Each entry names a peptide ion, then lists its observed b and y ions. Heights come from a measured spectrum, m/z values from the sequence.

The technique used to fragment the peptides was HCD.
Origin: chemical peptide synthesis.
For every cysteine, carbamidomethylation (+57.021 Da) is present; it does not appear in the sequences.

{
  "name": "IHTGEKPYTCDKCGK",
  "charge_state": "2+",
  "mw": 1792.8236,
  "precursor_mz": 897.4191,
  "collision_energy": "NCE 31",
  "peaks": [[251.150, 100.00, "b2+"], [352.198, 29.00, "b3+"], [364.165, 33.01, "y3+"], [492.260, 25.00, "y4+"], [538.262, 28.00, "b5+"], [607.287, 13.00, "y5+"], [666.357, 25.00, "b6+"], [767.317, 17.00, "y6+"], [772.348, 39.99, "y13++"], [795.856, 18.99, "b13++"], [824.366, 13.00, "b14++"], [840.877, 60.99, "y14++"], [1128.481, 85.01, "y9+"], [1302.578, 18.99, "b11+"], [1430.673, 22.00, "b12+"], [1442.640, 24.00, "y12+"], [1543.688, 60.01, "y13+"]]
}

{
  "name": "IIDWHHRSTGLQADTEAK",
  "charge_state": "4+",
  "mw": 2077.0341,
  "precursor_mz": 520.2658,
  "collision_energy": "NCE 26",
  "peaks": [[147.113, 5.00, "y1+"], [218.150, 20.00, "y2+"], [227.175, 10.00, "b2+"], [282.137, 3.00, "y5++"], [317.656, 4.00, "y6++"], [342.202, 3.00, "b3+"], [347.193, 5.00, "y3+"], [381.685, 4.00, "y7++"], [439.567, 2.00, "b11+++"], [448.240, 27.00, "y4+"], [471.908, 2.00, "y13+++"], [482.253, 18.01, "b12+++"], [505.932, 3.00, "b13+++"], [517.594, 5.00, "y14+++"], [544.274, 3.00, "b14+++"], [563.267, 45.00, "y5+"], [579.620, 11.00, "y15+++"], [602.305, 43.99, "b10++"], [617.963, 49.00, "y16+++"], [634.304, 83.01, "y6+"], [655.657, 41.99, "y17+++"], [658.847, 100.00, "b11++"], [665.341, 3.00, "b5+"], [707.358, 7.00, "y13++"], [722.876, 47.00, "b12++"], [758.394, 5.00, "b13++"], [762.363, 8.00, "y7+"], [775.887, 2.00, "y14++"], [815.908, 2.00, "b14++"], [866.432, 2.00, "b15++"]]
}

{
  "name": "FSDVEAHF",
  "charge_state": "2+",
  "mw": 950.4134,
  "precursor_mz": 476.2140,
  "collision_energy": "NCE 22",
  "peaks": [[166.086, 52.98, "y1+"], [235.108, 52.00, "b2+"], [303.145, 5.00, "y2+"], [350.135, 13.00, "b3+"], [374.182, 9.00, "y3+"], [503.225, 21.00, "y4+"], [602.293, 21.00, "y5+"], [717.320, 100.00, "y6+"], [786.342, 16.00, "b7+"], [804.352, 70.02, "y7+"]]
}

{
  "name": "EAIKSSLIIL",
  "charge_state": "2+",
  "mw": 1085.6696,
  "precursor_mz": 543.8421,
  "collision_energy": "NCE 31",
  "peaks": [[132.102, 31.01, "y1+"], [201.087, 7.00, "b2+"], [245.186, 66.02, "y2+"], [442.266, 3.00, "b4+"], [616.330, 5.00, "b6+"], [729.414, 62.99, "b7+"], [842.498, 100.00, "b8+"], [955.582, 12.00, "b9+"]]
}

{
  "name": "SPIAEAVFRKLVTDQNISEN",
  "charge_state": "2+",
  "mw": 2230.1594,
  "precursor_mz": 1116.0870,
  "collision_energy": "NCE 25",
  "peaks": [[349.135, 9.09, "y3+"], [498.256, 9.09, "b5+"], [569.293, 18.18, "b6+"], [668.361, 18.18, "b7+"], [704.321, 31.81, "y6+"], [819.348, 9.09, "y7+"], [828.459, 13.64, "b15++"], [885.481, 40.92, "b16++"], [920.396, 31.81, "y8+"], [942.023, 100.00, "b17++"], [967.503, 18.18, "y17++"], [971.531, 13.64, "b9+"], [985.539, 27.27, "b18++"], [1019.464, 13.64, "y9+"], [1050.060, 81.84, "b19++"], [1099.626, 18.18, "b10+"], [1212.710, 27.27, "b11+"], [1311.778, 59.08, "b12+"], [1527.853, 31.81, "b14+"]]
}